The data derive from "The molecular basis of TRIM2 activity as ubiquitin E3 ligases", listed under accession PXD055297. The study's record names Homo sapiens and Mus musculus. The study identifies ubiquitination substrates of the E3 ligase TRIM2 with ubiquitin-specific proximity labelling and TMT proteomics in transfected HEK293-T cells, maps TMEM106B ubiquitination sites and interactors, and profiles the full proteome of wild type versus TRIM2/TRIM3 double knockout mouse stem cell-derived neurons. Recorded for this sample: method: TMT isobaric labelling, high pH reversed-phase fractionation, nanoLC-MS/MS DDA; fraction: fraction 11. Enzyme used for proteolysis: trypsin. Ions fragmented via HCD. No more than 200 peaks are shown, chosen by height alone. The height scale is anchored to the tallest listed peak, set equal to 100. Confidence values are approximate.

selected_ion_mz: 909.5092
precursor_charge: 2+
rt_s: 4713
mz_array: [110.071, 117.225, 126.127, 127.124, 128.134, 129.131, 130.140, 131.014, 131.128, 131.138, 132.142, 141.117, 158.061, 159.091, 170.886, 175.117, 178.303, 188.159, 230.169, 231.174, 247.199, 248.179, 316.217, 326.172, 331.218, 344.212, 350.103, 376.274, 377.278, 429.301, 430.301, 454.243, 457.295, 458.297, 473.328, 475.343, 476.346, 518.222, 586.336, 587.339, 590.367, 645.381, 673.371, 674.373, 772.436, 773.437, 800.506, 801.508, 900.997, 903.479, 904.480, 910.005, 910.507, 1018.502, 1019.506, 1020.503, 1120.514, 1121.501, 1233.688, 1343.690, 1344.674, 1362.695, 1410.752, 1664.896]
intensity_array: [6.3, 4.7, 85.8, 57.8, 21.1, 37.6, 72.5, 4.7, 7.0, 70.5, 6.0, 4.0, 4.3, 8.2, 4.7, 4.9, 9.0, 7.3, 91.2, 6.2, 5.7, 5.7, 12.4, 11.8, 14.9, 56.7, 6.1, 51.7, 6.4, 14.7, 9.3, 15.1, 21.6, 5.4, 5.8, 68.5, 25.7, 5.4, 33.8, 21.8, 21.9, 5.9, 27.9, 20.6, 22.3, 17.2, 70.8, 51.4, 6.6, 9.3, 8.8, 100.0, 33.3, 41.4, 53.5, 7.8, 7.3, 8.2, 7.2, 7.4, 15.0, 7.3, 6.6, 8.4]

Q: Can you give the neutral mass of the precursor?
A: It is 1817.004 Da, since (m/z − 1.00728) × 2 gives that value.

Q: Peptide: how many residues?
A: Number of residues: 12.

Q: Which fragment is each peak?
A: 376.274 [y1]; 475.343 [y2]; 590.367 [y3]; 800.506 [y5]; 344.212 [b1]; 457.295 [b2]; 586.336 [b3]; 673.371 [b4]; 772.436 [b5]; 903.479 [b6]; 1018.502 [b7]; 316.217 [a1]; 429.301 [a2]; 900.997 [precursor-NH3(2+)]; 326.172 [int(DPI)]; 230.169 [intact tag]; 126.127 [tag reporter]; 127.124 [tag reporter]; 128.134 [tag reporter]; 129.131 [tag reporter]; 130.140 [tag reporter]; 131.138 [tag reporter]; 132.142 [tag reporter 13C]; 231.174 [intact tag 13C]; 377.278 [y1 13C]; 458.297 [b2 13C]; 476.346 [y2 13C]; 587.339 [b3 13C]; 674.373 [b4 13C]; 773.437 [b5 13C]; 801.508 [y5 13C]; 904.480 [b6 13C]

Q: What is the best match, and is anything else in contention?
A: [TMT6plex]-NIESVMDPIDVK[TMT6plex] (prob. 99%)

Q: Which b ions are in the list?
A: b1, b2, b3, b4, b5, b6 and b7.

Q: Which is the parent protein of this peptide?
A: Glypican-4 (GPC4, O75487, Homo sapiens), residues 307 to 318 (not unique: other genes encoding it, 3).